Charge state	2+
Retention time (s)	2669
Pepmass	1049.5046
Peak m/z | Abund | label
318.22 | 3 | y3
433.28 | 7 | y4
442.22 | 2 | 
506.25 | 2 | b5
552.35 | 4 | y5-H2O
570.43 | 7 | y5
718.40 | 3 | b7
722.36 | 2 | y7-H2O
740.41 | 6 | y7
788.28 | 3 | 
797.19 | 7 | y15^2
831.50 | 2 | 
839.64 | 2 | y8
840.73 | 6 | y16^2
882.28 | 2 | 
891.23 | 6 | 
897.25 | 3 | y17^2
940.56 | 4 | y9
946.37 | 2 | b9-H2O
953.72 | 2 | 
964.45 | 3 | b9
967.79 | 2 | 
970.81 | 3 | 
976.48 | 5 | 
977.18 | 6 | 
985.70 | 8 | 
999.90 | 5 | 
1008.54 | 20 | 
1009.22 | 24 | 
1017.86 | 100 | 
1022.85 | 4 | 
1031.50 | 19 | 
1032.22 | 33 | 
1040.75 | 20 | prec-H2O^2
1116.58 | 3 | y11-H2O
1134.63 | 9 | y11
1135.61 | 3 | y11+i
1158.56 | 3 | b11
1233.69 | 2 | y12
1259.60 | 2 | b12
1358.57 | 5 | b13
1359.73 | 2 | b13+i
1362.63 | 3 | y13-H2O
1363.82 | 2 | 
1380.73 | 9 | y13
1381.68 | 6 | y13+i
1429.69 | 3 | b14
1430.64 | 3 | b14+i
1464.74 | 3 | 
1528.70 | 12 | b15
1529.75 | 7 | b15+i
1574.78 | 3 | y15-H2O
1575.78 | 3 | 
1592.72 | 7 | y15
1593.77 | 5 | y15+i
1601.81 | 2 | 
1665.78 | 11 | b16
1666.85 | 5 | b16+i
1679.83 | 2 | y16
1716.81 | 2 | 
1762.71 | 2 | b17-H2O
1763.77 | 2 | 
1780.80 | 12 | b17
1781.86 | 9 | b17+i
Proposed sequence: ASM[Oxidation]ISPDFVGHTVAVHN[Deamidated]GNK (high)
Chemical formula: C90H140N26O30S
Error: -0.1 ppm
Bonds covered: 13 of 19
Protein's organism: Bacteroides thetaiotaomicron
Order not fixed by the main ion series: A1-M3, P6-D7, G10-H11, G18-K20

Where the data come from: The sample analysed here came from Bacteroides thetaiotaomicron. Bacteroides thetaiotaomicron strain 3731 was grown on seaweed-derived carrageenan or galactose as the sole carbon source, in triplicate. Soluble, secreted and membrane proteomes were enriched and analysed by LC-MS/MS to find proteins used in seaweed polysaccharide degradation. Conditions of this sample: strain: 3731. Cleaved with trypsin. Setup: LTQ Orbitrap Classic, CID. MS2 resolution: low (0.5 m/z tolerance).